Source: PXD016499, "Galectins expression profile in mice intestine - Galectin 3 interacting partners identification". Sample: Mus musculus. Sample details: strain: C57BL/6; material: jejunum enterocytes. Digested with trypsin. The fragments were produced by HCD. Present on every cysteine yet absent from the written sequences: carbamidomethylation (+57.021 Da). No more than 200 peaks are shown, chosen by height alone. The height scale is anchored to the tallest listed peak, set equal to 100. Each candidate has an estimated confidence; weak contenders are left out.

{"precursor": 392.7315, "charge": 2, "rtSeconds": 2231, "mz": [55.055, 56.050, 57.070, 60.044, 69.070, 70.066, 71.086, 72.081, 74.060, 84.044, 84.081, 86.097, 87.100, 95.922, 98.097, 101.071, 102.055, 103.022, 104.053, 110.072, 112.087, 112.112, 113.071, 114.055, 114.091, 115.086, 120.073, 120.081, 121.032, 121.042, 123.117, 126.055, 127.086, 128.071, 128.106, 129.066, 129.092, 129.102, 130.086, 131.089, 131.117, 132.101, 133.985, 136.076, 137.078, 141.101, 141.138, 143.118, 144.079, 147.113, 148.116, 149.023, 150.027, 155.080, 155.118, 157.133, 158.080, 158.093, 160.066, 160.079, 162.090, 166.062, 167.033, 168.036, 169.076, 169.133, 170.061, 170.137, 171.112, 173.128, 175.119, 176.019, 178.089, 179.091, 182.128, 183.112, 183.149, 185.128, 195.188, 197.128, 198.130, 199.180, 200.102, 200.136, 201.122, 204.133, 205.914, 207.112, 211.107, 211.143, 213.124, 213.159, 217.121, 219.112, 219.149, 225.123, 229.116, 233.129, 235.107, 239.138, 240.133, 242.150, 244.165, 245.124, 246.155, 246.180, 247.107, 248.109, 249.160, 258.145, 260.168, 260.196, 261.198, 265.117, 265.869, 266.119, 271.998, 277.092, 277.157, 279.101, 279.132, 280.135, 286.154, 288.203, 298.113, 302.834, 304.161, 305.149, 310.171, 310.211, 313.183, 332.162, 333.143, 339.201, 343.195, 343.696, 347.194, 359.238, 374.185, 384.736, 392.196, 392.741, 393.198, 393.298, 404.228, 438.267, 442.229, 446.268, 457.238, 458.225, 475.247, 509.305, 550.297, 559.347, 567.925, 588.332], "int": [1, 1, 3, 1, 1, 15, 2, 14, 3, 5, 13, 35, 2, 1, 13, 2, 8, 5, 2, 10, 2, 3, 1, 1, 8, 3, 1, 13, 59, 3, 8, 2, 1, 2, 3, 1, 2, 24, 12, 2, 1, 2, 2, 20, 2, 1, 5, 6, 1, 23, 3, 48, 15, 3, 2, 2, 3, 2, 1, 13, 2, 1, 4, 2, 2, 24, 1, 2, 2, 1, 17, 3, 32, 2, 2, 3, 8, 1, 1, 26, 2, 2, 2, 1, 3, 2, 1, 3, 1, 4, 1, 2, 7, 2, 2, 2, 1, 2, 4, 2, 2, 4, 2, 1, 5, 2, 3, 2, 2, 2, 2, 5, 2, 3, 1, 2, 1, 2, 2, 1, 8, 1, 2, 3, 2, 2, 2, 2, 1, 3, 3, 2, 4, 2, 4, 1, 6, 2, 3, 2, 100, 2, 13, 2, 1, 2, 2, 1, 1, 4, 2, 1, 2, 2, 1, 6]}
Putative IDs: {"[+26.0157]-VALQAEK": 0.85, "none of these": 0.15}
Calculated monoisotopic mass: 783.4491 Da
Cleavages seen: 5 of 6
Precursor neutral mass: 783.448 Da
Peak labels:
147.113: y1 +K
347.194: y3 +AE
475.247: y4 +Q
588.332: y5 +L
197.128: b2 +[+26.0157]-VA
310.211: b3 +L
438.267: b4 +Q
509.305: b5 +A
129.102: y1-H2O
130.086: y1-NH3
258.145: y2-H2O
457.238: y4-H2O
458.225: y4-NH3
286.154: y5-NH3++
98.097: a1
169.133: a2
313.183: ALQ internal
442.229: LQAE internal
72.081: Imm-V
84.044: Imm-E-H2O
84.081: Imm-K-NH3
86.097: Imm-L/I
101.071: Imm-Q
102.055: Imm-E
87.100: Imm-L/I 13C
131.089: y1-NH3 13C
148.116: y1 13C
170.137: a2 13C
198.130: b2 13C